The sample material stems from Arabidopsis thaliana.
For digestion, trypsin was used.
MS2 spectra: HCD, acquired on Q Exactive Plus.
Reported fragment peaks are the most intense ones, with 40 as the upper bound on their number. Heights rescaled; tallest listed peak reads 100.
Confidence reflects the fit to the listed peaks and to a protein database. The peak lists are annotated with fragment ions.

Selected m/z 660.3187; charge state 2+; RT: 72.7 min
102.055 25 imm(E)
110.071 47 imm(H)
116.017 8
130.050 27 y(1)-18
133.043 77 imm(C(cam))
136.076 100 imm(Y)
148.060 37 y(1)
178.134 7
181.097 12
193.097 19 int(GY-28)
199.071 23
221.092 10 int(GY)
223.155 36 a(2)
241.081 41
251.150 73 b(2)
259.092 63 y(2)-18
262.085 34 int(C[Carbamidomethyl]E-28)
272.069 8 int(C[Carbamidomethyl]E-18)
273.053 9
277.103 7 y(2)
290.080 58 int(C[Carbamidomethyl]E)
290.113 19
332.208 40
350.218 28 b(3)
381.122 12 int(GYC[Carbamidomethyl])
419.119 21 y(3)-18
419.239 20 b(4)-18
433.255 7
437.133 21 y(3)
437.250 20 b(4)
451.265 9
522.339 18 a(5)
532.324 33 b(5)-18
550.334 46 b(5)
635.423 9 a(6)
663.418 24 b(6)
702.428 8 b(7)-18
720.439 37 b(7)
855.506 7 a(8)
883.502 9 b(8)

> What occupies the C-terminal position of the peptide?
It is glutamate (E).

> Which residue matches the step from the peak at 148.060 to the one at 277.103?
The gap is 129.043, which matches glutamate (E), residue mass 129.043.

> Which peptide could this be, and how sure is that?
HLVSLIGYC[Carbamidomethyl]EE
Probability correct: 99%
Competing matches: none

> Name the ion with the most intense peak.
You are looking at imm(Y) at m/z 136.076, which corresponds to the immonium ion of tyrosine.

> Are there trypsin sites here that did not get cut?
Count: 0.